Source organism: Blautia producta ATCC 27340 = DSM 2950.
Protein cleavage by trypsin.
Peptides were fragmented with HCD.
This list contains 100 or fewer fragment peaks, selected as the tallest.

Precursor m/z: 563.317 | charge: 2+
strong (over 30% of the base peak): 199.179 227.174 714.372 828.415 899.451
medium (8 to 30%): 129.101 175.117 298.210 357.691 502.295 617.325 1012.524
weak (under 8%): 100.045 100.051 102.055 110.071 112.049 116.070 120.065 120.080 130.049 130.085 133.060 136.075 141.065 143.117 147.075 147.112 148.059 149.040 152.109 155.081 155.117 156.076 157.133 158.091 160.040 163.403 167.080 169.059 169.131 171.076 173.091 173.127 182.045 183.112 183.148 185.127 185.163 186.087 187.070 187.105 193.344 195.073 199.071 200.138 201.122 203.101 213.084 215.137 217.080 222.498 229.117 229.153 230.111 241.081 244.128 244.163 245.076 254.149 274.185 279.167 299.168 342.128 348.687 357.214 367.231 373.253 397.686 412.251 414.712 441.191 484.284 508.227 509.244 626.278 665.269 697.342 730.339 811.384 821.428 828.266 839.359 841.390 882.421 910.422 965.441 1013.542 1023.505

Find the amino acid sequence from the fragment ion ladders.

The precursor's neutral mass is 1124.619 Da, given m/z 563.317 and charge 2+.

Reading the y ions from the C-terminus, with water plus a proton (19.018) as the start:
y1 175.117: +156.099 = R
y2 274.185: +99.068 = V
y3 373.253: +99.068 = V
y4 502.295: +129.042 = E
y5 617.325: +115.030 = D
y6 714.372: +97.047 = P
y7 828.415: +114.043 = N
y8 899.451: +71.036 = A
Gap between the last y ion and the whole peptide (MH+): 226.18 = a mass that would fit L/I + L/I

b ions, from the N-terminus, starting at a proton (1.007):
b2 227.174: +226.167 = a mass that would fit L/I + L/I
b3 298.210: +71.036 = A
b4 412.251: +114.041 = N

These singly charged ions give only part of the sequence: [226.167 Da]ANPDEVVR.

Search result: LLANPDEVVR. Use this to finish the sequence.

226.167 Da is LL, whose residues add up to 226.168.
Calculated mass 1124.619 Da; observed 1124.619 Da.

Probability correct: 99%
Assigned peaks: 899.451: y8, 714.372: y6, 199.179: a2, 227.174: b2, 828.415: y7, 502.295: y4, 357.691: y6²⁺, 175.117: y1, 617.325: y5, 298.210: b3, 102.055: imm E, 201.122: int. EV-CO, 186.087: int. AN, 157.133: int. LA-CO, 373.253: y3, 185.127: int. LA, 342.128: int. PDE, 412.251: b4, 299.168: int. LAN, 158.091: y1-NH3, 274.185: y2, 414.712: y7²⁺, 882.421: y8-NH3, 441.191: int. PDEV, 697.342: y6-NH3, 245.076: int. DE, 811.384: y7-NH3, 229.117: int. EV, 484.284: y4-H2O, 213.084: int. PD, 217.080: int. DE-CO, 348.687: y6-H2O²⁺